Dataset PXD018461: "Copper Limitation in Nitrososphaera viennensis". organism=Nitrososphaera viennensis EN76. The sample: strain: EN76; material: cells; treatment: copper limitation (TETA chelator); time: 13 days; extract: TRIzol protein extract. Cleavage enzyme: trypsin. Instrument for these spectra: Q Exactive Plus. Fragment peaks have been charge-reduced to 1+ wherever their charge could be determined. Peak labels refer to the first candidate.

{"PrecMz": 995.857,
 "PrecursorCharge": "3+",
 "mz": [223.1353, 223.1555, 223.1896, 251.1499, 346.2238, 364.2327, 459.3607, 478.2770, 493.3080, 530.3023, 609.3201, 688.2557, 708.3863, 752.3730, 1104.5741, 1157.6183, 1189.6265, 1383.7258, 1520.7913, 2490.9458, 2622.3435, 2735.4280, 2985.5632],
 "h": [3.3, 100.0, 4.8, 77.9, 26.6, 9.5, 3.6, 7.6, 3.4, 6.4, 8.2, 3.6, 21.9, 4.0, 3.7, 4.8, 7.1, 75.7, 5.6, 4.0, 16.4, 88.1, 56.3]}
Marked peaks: 530.3023 (y4); 1157.6183 (y10); 1383.7258 (y12); 1520.7913 (y13); 2622.3435 (y24); 2735.4280 (y25); 251.1499 (b2); 364.2327 (b3); 478.2770 (b4); 609.3201 (b5); 708.3863 (b6); 752.3730 (y13-NH3 2+); 346.2238 (b3-H2O); 223.1555 (a2); 2985.5632 (parent)
Shortlist:
* HIINMVAESIASAKHPEGKEALELQNR (prob. 90%)
Modifications: none | Elemental formula: C128H213N39O41S | Calculated monoisotopic mass: 2984.5502 Da | Share of listed intensity explained: 94% | Bond coverage: 9 of 26 | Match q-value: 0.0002 | Source protein: Uncharacterized protein (NVIE_005330, A0A060HDC1) | Taxon: Nitrososphaera viennensis | Precursor neutral mass: 2984.549 Da | Residues whose order the peaks leave open: H1-I2, A7-K14, P16-E17, G18-E23, L24-R27